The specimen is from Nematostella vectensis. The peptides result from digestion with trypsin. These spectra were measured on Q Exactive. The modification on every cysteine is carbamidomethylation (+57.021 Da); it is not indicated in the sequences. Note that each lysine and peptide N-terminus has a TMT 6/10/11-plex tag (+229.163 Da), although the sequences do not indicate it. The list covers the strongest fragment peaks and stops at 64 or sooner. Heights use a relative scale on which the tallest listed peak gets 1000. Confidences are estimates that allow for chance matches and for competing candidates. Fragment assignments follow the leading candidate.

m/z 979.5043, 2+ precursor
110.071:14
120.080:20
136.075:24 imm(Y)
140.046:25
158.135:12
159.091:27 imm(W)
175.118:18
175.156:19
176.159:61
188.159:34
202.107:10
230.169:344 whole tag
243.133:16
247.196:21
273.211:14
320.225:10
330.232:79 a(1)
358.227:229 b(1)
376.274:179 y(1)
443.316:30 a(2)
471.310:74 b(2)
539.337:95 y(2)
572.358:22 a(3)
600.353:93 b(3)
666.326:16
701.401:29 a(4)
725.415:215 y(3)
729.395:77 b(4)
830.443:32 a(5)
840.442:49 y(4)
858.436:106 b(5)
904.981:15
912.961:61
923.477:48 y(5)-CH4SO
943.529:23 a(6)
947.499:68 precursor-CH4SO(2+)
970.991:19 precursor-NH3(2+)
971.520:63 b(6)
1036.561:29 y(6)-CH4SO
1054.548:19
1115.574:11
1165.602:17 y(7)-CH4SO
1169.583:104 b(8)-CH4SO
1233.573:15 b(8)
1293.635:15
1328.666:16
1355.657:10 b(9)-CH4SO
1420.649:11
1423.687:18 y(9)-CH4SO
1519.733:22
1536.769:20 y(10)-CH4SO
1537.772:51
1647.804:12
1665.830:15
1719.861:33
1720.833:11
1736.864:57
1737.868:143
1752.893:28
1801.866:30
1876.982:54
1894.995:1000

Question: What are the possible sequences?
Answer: QLEEELM(+15.99)DWYK
Confidence in the match: 0.99
Could also be: none

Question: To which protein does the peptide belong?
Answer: EGF-like domain-containing protein (NEMVEDRAFT_v1g163145, A7RVA9), residues 505 to 515.

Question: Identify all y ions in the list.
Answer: y1, y2, y3 and y4.

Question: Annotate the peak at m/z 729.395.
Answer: What appears at m/z 729.395 is b(4), namely the first 4 residues (QLEE), charge 1+.

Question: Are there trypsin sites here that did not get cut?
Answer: No missed sites.